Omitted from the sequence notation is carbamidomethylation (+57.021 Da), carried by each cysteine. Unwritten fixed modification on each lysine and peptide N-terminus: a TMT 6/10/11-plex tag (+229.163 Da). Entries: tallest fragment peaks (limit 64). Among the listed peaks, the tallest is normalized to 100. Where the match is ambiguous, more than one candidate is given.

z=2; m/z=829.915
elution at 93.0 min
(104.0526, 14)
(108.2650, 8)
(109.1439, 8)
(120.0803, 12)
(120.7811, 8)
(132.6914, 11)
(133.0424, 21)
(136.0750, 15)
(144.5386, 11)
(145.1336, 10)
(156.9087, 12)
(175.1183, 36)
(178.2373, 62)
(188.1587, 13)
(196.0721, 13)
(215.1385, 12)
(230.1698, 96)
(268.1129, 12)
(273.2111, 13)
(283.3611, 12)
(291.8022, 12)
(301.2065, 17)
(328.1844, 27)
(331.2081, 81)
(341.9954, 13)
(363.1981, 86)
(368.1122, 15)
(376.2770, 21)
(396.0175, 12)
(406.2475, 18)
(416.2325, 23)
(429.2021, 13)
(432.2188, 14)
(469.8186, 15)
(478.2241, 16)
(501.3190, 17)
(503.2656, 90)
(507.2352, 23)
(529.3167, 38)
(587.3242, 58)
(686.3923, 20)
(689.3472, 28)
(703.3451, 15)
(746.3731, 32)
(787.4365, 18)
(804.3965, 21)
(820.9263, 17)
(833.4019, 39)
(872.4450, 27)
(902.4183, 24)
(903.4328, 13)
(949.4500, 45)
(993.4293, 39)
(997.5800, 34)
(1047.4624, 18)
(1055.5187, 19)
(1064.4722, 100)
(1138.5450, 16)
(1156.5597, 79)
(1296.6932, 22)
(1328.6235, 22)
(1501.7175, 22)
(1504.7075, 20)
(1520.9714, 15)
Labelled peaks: y1 = 175.12, y3 = 331.21, y9 = 1055.52, y10 = 1156.56, b1 = 301.21, b3 = 503.27, b6 = 804.40, b10 = 1328.62, y10-18 = 1138.55, a1 = 273.21, imm(F) = 120.08, imm(Y) = 136.08, intact tag = 230.17
Leading candidate: ASN(+0.98)TAEVYFDGVR
Reliability: almost certain
Next best: -
Modifications: deamidation on N3 | Elemental formula: C70[13C]4H112N17[15N]O25 | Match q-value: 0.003 | From protein: Very long-chain specific acyl-CoA dehydrogenase, mitochondrial (ACADVL, A0ABI7XNW4) | Location: 304-316 | Observed mass: 1657.815 Da

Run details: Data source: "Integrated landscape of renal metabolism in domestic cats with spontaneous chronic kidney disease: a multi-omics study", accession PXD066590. The origin of the sample is Felis catus. The sample: material: kidney cortex. Digestion enzyme: trypsin. Acquired on Orbitrap Fusion Lumos.